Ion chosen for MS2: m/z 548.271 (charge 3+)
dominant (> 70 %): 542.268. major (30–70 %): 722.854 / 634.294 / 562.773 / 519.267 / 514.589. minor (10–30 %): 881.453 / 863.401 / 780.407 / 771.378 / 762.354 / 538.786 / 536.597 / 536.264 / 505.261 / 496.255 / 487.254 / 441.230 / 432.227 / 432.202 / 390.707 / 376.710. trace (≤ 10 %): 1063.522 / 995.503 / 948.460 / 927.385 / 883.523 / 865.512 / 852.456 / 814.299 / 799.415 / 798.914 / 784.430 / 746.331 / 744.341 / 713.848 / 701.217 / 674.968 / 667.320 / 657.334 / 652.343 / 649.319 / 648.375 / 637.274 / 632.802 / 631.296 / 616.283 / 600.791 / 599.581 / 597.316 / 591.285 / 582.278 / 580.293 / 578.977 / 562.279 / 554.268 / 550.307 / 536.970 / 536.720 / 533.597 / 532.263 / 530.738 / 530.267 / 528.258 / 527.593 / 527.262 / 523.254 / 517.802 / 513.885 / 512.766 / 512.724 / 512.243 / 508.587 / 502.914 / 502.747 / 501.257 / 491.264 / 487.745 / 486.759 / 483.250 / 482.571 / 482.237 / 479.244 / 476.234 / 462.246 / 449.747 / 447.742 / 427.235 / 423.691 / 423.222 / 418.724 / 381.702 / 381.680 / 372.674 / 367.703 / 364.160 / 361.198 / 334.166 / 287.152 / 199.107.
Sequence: TPMLHSLTQDGTWR
How sure: 99%
Chemical formula: C71H111N21O22S | Bonds covered: 12 of 13 | Organism: Mus musculus
Matched peaks: 199.107 [b2]; 334.166 [b6++]; 361.198 [y2]; 372.674 [y6-H2O++]; 381.680 [y6++]; 381.702 [b7-H2O++]; 390.707 [b7++]; 423.691 [y7-NH3++]; 432.202 [y7++]; 432.227 [b8-H2O++]; 441.230 [b8++]; 462.246 [y3]; 479.244 [internal PMLH]; 482.237 [y12+++]; 482.571 [y12+++ isotope]; 496.255 [b9-H2O++]; 501.257 [y4-H2O]; 505.261 [b9++]; 514.589 [y13+++]; 519.267 [y4]; 523.254 [y9-H2O++]; 532.263 [y9++]; 542.268 [precursor-H2O+++]; 562.279 [b5-H2O]; 562.773 [b10++]; 580.293 [b5]; 582.278 [b11-H2O++]; 591.285 [b11++]; 600.791 [y10++]; 616.283 [y5-H2O]; 632.802 [b12-H2O++]; 634.294 [y5]; 649.319 [b6-H2O]; 657.334 [y11++]; 667.320 [b6]; 713.848 [y12-H2O++]; 722.854 [y12++]; 744.341 [y6-H2O]; 762.354 [y6]; 771.378 [y13++]; 780.407 [b7]; 863.401 [y7]; 881.453 [b8]; 1063.522 [y9]

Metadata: This sample is of Mus musculus origin. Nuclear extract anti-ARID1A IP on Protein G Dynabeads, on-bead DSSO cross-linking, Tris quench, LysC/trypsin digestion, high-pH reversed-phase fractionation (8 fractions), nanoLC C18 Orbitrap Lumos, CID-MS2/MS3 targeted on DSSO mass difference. Sample details: strain: mouse embryonic stem cells; material: nuclear extract; treatment: DSSO cross-linking; extract: anti-ARID1A immunoprecipitation, high-pH reversed-phase fractionated. Proteolytic enzyme: trypsin. Spectra from Orbitrap Fusion Lumos, fragmentation method CID.